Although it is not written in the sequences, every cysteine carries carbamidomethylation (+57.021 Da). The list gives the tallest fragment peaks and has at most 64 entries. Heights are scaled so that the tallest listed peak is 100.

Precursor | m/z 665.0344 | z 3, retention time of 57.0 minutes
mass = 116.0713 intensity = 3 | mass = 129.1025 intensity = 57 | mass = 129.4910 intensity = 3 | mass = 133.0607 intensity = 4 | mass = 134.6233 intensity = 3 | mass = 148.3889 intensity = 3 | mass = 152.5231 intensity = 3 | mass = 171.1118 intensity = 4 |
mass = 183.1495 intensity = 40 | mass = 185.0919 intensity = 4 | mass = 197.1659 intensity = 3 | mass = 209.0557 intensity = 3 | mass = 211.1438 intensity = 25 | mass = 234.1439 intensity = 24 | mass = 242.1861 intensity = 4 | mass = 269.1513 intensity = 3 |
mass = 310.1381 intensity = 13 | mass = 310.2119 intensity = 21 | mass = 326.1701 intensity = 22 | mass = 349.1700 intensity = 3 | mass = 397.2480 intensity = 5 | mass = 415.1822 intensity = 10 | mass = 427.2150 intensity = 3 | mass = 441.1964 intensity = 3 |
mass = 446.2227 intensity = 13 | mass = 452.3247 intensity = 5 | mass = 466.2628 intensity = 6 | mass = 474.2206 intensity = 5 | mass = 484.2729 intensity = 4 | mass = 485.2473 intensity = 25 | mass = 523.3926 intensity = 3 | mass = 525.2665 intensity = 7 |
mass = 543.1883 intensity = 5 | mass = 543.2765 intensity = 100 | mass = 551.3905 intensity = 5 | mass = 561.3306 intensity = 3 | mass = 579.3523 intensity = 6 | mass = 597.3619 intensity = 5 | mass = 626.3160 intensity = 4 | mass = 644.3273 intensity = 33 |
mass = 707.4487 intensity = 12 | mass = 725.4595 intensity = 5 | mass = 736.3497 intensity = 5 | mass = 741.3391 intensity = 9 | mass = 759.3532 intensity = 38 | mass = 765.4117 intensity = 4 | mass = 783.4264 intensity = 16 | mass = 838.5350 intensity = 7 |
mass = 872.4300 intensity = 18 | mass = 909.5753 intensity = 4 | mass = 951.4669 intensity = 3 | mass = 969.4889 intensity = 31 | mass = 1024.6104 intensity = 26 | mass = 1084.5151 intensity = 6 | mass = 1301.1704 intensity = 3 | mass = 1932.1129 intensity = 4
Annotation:
- y5, 543.2765
- y1-H2O, 129.1025
- IP-CO internal, 183.1495
- y7, 759.3532
- y6, 644.3273
- y9, 969.4889
- b10, 1024.6104
- IP internal, 211.1438
- y9 2+, 485.2473
- y2, 234.1439
- DPL internal, 326.1701
- PIV internal, 310.2119
- y8, 872.4300
- PPD internal, 310.1381
- y4, 446.2227
- b7-H2O, 707.4487
- y7-H2O, 741.3391
- y5-H2O, 525.2665
- b8, 838.5350
- y10, 1084.5151
- b4, 452.3247
- b5, 551.3905
- PIVSSL internal, 597.3619
- b7, 725.4595
- b9, 909.5753
- b2, 242.1861
- PIVSS internal, 484.2729
- y6-H2O, 626.3160
- PLDT internal, 427.2150
- y3, 349.1700
- DPLD internal, 441.1964
- y9-H2O, 951.4669
- a5, 523.3926
- b11 2+, 561.3306
Call: KIPIVSSLADPLDTPPDSK (99%)
Mods: none; Calculated mass: 1992.0779 Da; Matched intensity: 85%; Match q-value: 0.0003; Residues whose order the peaks leave open: K1-I2, P3-I4, S18-K19

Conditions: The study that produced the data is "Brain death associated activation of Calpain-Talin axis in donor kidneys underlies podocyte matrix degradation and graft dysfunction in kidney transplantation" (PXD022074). Sampled organism(s): Homo sapiens. Conditions of this sample: run type: fraction series; material: kidney cortex biopsy, pooled; fraction: gel slice 10. The protease here was trypsin. Spectra from Q Exactive HF.